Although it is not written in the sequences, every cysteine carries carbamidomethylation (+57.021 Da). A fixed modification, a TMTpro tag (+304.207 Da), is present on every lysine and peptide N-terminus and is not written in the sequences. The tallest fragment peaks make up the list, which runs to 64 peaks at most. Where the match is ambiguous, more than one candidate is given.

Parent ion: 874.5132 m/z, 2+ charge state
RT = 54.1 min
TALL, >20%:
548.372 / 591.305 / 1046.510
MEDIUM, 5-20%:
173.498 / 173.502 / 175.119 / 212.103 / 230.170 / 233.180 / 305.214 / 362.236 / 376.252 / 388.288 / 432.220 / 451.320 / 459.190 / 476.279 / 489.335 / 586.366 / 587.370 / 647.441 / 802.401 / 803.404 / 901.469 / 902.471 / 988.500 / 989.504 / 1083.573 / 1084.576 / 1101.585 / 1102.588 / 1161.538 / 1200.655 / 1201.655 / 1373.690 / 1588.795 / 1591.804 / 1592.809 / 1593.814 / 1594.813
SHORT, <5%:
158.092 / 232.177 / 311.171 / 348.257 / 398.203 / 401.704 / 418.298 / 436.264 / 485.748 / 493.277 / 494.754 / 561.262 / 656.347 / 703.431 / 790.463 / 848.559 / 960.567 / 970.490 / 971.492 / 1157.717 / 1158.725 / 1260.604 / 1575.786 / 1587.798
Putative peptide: GNDPNVSLVPK
Probability: 0.99
PTMs: only the fixed ones | Monoisotopic mass: 1747.0125 Da | Bond coverage: 9 of 10 | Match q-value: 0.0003 | Protein match: Protein PRRC2A (Prrc2a, Q6MG48) | Taxon: Rattus norvegicus
Matched peaks:
- 212.103: internal PN
- 305.214: whole tag
- 311.171: internal PNV
- 362.236: b1
- 398.203: internal PNVS
- 451.320: y1
- 476.279: b2
- 548.372: y2
- 591.305: b3
- 647.441: y3
- 802.401: b5
- 803.404: b5 13C
- 901.469: b6
- 902.471: b6 13C
- 970.490: b7-H2O
- 971.492: b7-H2O 13C
- 988.500: b7
- 1083.573: b8-H2O
- 1084.576: b8-H2O 13C
- 1101.585: b8
- 1157.717: y8
- 1200.655: b9
Likely also present: AIVDSVAVEEQER (2+, m/z 874.97): y1 175.119, y3 432.220, b2 489.335, y4 561.262, b4 703.431, b5 790.463, b7 960.567, y9 1046.510, y10 1161.538, y11 1260.604, y12 1373.690

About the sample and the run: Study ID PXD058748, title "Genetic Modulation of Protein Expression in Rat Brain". This sample is of Rattus norvegicus origin. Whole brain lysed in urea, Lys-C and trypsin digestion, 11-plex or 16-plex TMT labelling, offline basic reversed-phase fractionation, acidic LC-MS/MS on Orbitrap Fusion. Experimental condition: material: whole brain. The digest was prepared with trypsin. Instrument used: Orbitrap Fusion. Fragmentation used: HCD.